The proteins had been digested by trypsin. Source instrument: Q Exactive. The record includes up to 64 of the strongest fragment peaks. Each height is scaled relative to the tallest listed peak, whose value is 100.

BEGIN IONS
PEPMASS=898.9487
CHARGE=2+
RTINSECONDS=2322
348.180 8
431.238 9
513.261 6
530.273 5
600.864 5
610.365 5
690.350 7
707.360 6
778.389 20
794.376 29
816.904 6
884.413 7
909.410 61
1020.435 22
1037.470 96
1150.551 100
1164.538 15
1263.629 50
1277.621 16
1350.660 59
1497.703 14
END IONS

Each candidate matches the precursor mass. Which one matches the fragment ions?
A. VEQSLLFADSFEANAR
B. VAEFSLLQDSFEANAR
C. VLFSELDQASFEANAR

Option B. Matched b and y fragment ions: 4 for A, 8 for B and 3 for C.

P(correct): 99%
Fragment annotation: 431.238 is y4; 707.360 is y6; 794.376 is y7; 909.410 is y8; 1020.435 is y9-NH3; 1037.470 is y9; 1150.551 is y10; 1263.629 is y11; 1350.660 is y12